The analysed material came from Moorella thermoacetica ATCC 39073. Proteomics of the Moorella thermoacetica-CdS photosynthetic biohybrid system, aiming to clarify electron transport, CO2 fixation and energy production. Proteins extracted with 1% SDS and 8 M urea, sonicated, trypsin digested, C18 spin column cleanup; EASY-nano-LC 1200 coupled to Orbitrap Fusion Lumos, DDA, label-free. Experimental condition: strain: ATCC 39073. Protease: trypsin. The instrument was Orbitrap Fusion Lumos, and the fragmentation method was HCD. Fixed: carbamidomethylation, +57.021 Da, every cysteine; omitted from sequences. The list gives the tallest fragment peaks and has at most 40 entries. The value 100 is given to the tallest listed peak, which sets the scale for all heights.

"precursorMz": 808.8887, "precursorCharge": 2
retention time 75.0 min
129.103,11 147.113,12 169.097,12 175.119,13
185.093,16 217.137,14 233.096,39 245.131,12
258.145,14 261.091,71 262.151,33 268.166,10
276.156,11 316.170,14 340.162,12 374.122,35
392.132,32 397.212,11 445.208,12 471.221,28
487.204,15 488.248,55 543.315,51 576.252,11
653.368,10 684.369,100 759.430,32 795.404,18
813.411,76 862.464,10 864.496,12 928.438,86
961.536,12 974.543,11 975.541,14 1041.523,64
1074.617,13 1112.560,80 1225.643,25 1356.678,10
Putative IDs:
1. EMMLAIDEPVPESR | 0.99
PTMs: none
Error: +2.6 ppm
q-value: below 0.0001
Order not shown by the fragments: E1-M2, P9-V10, P11-E12
Explained peaks:
129.103,11 [?] 147.113,12 [?] 169.097,12 [?] 175.119,13 [y1]
185.093,16 [?] 217.137,14 [internal ML-CO] 233.096,39 [a2] 245.131,12 [internal ML]
258.145,14 [?] 261.091,71 [b2] 262.151,33 [y2] 268.166,10 [?]
276.156,11 [?] 316.170,14 [internal MLA] 340.162,12 [?] 374.122,35 [b3-H2O]
392.132,32 [b3] 397.212,11 [?] 445.208,12 [?] 471.221,28 [y4-NH3]
487.204,15 [b4-H2O] 488.248,55 [y4] 543.315,51 [?] 576.252,11 [b5]
653.368,10 [?] 684.369,100 [y6] 759.430,32 [?] 795.404,18 [y7-H2O]
813.411,76 [y7] 862.464,10 [?] 864.496,12 [?] 928.438,86 [y8]
961.536,12 [?] 974.543,11 [?] 975.541,14 [?] 1041.523,64 [y9]
1074.617,13 [?] 1112.560,80 [y10] 1225.643,25 [y11] 1356.678,10 [y12]